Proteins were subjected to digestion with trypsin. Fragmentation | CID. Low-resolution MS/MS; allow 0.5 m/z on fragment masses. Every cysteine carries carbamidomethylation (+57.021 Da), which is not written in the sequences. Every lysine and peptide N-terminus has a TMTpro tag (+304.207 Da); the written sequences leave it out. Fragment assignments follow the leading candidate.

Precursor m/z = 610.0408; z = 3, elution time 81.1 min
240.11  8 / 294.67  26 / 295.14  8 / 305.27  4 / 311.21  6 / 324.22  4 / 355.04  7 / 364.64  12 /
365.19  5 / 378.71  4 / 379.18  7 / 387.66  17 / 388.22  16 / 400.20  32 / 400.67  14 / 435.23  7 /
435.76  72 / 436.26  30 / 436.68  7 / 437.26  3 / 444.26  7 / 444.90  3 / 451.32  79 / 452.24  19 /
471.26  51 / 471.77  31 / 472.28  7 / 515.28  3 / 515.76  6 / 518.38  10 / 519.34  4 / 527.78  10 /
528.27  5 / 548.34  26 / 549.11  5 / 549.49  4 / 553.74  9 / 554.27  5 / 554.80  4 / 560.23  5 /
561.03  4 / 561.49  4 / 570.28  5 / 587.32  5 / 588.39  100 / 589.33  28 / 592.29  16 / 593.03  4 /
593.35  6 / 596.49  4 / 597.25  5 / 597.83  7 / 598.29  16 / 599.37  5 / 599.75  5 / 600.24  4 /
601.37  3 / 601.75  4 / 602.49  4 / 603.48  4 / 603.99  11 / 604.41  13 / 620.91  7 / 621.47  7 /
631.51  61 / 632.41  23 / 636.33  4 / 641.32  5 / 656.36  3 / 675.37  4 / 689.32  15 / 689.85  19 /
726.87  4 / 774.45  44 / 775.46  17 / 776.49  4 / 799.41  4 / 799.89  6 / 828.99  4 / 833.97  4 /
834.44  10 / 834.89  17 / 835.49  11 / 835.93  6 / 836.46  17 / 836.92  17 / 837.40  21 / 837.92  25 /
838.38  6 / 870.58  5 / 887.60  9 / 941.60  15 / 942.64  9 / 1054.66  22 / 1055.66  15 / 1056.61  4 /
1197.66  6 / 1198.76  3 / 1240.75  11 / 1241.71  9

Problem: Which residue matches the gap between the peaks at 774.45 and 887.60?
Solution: Observed 113.15, residue mass 113.08, matched to leucine or isoleucine (L/I).

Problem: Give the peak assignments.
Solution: 451.32 = y1, 588.39 = y2, 294.67 = y2(2+), 774.45 = y3, 387.66 = y3(2+), 887.60 = y4, 515.28 = y6(2+), 1197.66 = y8, 518.38 = b3, 631.51 = b4, 799.41 = b6, 870.58 = b7, 435.76 = b7(2+), 941.60 = b8, 471.26 = b8(2+), 1054.66 = b9, 527.78 = b9(2+), 1240.75 = b10, 620.91 = b10(2+), 689.85 = b11(2+), 400.20 = b6(2+) or y8(3+), 604.41 = precursor-18(3+), 452.24 = y1+i, 519.34 = b3+i, 589.33 = y2+i, 632.41 = b4+i, 775.46 = y3+i, 942.64 = b8+i, 1055.66 = b9+i, 1198.76 = y8+i, 1241.71 = b10+i

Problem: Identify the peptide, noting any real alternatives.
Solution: AAALPAAALWHK, probability 99%

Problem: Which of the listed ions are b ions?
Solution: b3, b4, b6, b7, b8, b9, b10 and b11.